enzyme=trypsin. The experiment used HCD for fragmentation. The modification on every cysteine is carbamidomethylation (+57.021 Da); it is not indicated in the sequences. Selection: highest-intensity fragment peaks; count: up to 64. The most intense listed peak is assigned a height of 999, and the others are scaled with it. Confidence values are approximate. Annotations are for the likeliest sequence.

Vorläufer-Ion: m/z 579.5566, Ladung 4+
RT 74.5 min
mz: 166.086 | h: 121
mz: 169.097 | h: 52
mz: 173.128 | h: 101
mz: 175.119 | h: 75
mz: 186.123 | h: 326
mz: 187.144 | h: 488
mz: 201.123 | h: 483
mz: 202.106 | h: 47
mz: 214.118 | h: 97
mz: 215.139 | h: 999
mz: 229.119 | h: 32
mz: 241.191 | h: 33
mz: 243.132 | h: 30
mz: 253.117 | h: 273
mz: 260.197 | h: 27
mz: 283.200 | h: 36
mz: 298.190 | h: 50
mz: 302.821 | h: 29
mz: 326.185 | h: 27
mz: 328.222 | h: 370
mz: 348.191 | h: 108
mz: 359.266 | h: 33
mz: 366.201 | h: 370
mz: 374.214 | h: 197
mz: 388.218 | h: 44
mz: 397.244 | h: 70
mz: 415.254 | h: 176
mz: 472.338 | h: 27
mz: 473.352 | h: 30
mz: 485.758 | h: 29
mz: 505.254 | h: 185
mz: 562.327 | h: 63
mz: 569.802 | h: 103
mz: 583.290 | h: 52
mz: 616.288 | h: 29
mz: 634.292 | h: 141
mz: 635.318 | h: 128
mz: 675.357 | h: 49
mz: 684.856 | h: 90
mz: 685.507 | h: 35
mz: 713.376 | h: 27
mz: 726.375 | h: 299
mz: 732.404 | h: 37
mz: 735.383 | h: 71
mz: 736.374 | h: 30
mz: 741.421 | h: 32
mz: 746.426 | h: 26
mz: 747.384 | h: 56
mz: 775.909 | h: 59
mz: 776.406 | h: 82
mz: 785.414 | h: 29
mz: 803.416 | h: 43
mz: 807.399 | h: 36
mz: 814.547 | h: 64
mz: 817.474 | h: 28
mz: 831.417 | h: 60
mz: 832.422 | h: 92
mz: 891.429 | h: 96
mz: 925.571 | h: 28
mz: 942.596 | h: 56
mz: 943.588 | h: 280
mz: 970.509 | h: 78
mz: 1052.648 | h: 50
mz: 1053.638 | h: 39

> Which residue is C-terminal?
The residue is arginine (R).

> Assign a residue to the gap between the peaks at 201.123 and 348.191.
Peak-to-peak difference 147.068; matches phenylalanine (F), residue mass 147.068.

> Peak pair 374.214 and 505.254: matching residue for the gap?
Between the peaks lies a gap of 131.040, matching methionine (M), for which the residue mass is 131.040.

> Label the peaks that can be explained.
173.128	a2+
175.119	y1+
201.123	b2+
348.191	b3+
374.214	y4+
485.758	b8++
505.254	y5+
569.802	b10++
616.288	y6-H2O+
634.292	y6+
635.318	b11++
684.856	b12++
726.375	b13-H2O++
732.404	b6+
735.383	b13++
747.384	y7+
775.909	b14-H2O++
776.406	b14-NH3++
970.509	b8+

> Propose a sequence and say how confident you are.
VTFRLDTHPAMVTVLEMGAAR, 99%

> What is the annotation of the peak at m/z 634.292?
The ion y6+ accounts for m/z 634.292: the last 6 residues (EMGAAR), charge 1+.

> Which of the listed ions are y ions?
y1, y4, y5, y6 and y7.